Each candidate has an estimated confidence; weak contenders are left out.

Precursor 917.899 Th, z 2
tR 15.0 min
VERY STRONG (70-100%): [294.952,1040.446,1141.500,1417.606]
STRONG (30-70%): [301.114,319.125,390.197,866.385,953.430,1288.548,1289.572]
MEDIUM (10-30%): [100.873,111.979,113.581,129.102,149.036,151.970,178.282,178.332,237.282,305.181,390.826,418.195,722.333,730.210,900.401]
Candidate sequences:
#1 SSSGVEFTSSGSSNTDTGK: high, 99%
PTMs: none
Molecular formula: C72H115N21O35
Monoisotopic mass: 1833.7864 Da
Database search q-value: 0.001
From protein: Non-selective voltage-gated ion channel VDAC3 (vdac3.L, A0A8J0URE2)
Location: 51-69
Organism: Xenopus laevis
Order not fixed by the main ion series: S1-G4, G11-S12, S13-D16, T17-K19
Fragment assignments:
y1-H2O: 129.102
b4-H2O: 301.114
y3: 305.181
b4: 319.125
a5: 390.197
b5: 418.195
y7: 722.333
y9: 866.385
y10: 953.430
y11: 1040.446
y12: 1141.500
y13: 1288.548
y14: 1417.606

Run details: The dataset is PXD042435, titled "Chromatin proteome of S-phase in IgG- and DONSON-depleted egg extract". The sample derives from Xenopus laevis. Sample conditions: material: egg extract replicating chromatin; fraction: band 10. The digest was prepared with trypsin. Source instrument: Orbitrap Fusion Lumos.